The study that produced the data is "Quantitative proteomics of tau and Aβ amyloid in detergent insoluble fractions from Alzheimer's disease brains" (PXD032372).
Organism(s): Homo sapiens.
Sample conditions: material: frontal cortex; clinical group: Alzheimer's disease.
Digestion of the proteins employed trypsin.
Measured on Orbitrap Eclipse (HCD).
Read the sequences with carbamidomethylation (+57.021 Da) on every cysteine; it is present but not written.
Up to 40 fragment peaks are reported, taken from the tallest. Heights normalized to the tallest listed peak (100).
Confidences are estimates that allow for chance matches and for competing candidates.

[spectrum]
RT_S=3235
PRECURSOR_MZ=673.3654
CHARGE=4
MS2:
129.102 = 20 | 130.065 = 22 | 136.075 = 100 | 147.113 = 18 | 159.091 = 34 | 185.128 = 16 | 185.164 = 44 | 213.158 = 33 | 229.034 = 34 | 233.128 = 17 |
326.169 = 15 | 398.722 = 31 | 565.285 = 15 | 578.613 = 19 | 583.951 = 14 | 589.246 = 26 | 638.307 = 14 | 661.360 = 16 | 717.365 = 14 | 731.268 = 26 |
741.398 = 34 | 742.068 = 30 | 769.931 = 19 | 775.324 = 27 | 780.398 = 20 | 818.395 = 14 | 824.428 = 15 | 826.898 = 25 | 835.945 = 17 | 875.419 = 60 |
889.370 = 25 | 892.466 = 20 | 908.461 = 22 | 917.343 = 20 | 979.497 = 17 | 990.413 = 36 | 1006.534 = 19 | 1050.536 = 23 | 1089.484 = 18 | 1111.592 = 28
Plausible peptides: {"VIAGQPLDINMAGEPKPYRPKPGNK": 0.90}
PTMs: none
Monoisotopic mass: 2689.4374 Da
Precursor mass error: -1.8 ppm
Share of listed intensity explained: 34%
Cleavages seen: 6 of 24
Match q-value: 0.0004
Source protein: RNA-binding Raly-like protein (RALYL, Q86SE5)
Species: Homo sapiens
Residues the ladder does not order: V1-I2, A3-Q5, P6-L7, D8-I9, N10-M11, A12-N24
Peak annotations:
* 129.102 = y(1)-H2O
* 136.075 = immonium Y
* 147.113 = y(1)
* 185.164 = a(2)
* 213.158 = b(2)
* 326.169 = PLD internal
* 741.398 = y(20)+++
* 769.931 = y(14)++
* 892.466 = y(16)++
* 1006.534 = y(18)++
* 1111.592 = y(20)++